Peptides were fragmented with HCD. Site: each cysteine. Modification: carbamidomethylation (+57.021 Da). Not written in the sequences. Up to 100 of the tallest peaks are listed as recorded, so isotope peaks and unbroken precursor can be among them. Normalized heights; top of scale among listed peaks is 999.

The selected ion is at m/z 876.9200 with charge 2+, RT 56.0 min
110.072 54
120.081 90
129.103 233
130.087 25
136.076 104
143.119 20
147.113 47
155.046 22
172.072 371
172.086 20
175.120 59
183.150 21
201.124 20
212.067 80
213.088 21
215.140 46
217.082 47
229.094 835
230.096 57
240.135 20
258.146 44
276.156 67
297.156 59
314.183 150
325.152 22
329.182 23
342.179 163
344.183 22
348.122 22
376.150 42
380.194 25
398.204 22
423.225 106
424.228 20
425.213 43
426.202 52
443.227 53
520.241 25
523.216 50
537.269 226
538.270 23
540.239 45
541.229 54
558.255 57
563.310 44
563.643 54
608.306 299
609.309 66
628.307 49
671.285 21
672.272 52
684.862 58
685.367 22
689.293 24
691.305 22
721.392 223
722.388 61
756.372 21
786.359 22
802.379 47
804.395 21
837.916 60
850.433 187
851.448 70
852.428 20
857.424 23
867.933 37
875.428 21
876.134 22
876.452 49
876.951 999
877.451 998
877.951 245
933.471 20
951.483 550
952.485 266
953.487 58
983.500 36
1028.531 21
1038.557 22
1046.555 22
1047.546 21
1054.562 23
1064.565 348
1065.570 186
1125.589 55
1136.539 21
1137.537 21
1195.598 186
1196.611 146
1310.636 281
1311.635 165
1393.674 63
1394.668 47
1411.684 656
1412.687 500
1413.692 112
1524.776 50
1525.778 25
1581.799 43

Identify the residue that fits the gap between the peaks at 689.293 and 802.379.
A gap of 113.086 fits leucine or isoleucine (L/I), residue mass 113.084.

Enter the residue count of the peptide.
The peptide is 16 residues long.

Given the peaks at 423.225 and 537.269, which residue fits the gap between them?
The residue matching the gap of 114.044 is asparagine (N), residue mass 114.043.

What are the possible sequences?
#1 NGGITDMLTELANFEK: probable, 90%

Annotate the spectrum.
y1 = 147.113, y2 = 276.156, y3 = 423.225, y4 = 537.269, y5 = 608.306, y6 = 721.392, y7 = 850.433, y8 = 951.483, y9 = 1064.565, y10 = 1195.598, y11 = 1310.636, y12 = 1411.684, y13 = 1524.776, y14 = 1581.799, b2 = 172.072, b3 = 229.094, b4 = 342.179, b5 = 443.227, b6 = 558.255, b7 = 689.293, b8 = 802.379, y1-H2O = 129.103, y1-NH3 = 130.087, y2-H2O = 258.146, y4-NH3 = 520.241, y8-H2O = 933.471, y9-H2O = 1046.555, y12-H2O = 1393.674, b2-NH3 = 155.046, b3-NH3 = 212.067, b4-NH3 = 325.152, b5-H2O = 425.213, b5-NH3 = 426.202, b6-H2O = 540.239, b6-NH3 = 541.229, b7-H2O = 671.285, b7-NH3 = 672.272, a4 = 314.183, precursor-H2O 2+ = 867.933, internal IT = 215.140, internal TD = 217.082, internal GGIT = 329.182, internal LTE = 344.183, internal TDM = 348.122, imm. F = 120.081, b3 M+1 = 230.096, y3 M+1 = 424.228, y4 M+1 = 538.270, y5 M+1 = 609.309, y8 M+1 = 952.485, y8 M+2 = 953.487, y9 M+1 = 1065.570, y10 M+1 = 1196.611, y11 M+1 = 1311.635, y12-H2O M+1 = 1394.668, y12 M+1 = 1412.687, y12 M+2 = 1413.692, y13 M+1 = 1525.778

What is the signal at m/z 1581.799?
Identity of m/z 1581.799: y14 - the last 14 residues (GITDMLTELANFEK), charge 1+.

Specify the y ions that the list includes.
y1, y2, y3, y4, y5, y6, y7, y8, y9, y10, y11, y12, y13 and y14.

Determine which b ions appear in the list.
b2, b3, b4, b5, b6, b7 and b8.